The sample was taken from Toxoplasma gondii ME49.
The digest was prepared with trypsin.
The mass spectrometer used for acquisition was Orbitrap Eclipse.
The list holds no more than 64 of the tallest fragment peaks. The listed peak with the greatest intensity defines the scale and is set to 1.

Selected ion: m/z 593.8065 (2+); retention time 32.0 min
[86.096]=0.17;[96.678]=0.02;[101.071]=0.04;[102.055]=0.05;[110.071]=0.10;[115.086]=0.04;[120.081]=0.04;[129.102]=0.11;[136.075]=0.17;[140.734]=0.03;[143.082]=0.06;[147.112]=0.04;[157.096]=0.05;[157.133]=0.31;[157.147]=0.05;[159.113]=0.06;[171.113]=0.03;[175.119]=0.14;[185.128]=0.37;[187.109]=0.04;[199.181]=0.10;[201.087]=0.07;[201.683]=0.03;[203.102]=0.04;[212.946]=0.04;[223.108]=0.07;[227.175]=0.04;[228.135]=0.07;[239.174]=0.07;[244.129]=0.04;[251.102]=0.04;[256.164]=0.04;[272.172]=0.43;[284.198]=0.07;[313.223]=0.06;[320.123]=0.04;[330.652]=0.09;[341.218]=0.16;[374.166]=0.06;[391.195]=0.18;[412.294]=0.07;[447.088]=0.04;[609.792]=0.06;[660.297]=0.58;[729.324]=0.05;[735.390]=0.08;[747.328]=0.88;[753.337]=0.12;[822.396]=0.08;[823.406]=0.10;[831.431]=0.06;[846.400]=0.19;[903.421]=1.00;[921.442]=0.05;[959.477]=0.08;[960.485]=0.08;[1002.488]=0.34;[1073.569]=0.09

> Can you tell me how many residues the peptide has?
Length: 12 residues.

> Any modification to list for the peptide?
None to report.

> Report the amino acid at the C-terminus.
The residue is arginine (R).

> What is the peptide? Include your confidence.
* ALVGVSPGDSER (high)

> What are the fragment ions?
y1 at 175.119; y3 at 391.195; y6 at 660.297; y6++ at 330.652; y7 at 747.328; y7++ at 374.166; y8 at 846.400; y9 at 903.421; y10 at 1002.488; b2 at 185.128; b3 at 284.198; b4 at 341.218; y7-H2O at 729.324; a2 at 157.133; a4 at 313.223; int. VG-CO at 129.102; int. VG at 157.096; int. VS-CO at 159.113; int. VS at 187.109; int. GVS at 244.129; int. VGV at 256.164; imm. L/I at 86.096; imm. E at 102.055

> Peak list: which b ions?
b2, b3 and b4.

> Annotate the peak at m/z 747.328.
The annotation at m/z 747.328 is y7, which stands for the last 7 residues (SPGDSER), charge 1+.

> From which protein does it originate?
Uncharacterized protein (TGME49_213300, S8GH61), residues 1721 to 1732.

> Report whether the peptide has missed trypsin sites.
Missed sites: 0.